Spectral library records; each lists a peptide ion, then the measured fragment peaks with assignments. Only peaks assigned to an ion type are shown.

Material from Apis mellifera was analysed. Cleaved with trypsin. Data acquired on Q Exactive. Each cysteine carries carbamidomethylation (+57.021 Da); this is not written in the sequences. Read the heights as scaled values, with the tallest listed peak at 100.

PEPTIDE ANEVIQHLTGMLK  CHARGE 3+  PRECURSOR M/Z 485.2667
110.072:49 "immonium H"
129.102:100 "y1-H2O"
130.086:49 "y1-NH3"
147.113:93 "y1"
169.061:32 "b2-NH3"
186.087:33 "b2"
260.197:29 "y2"
400.227:18 "y7(2+)"
448.258:17 "y4"
455.256:10 "y8-H2O(2+)"
549.307:48 "y5"
662.388:34 "y6"
799.451:48 "y7"
910.477:64 "y8-NH3"
927.503:8 "y8"
Confidence in the match: very high, 99%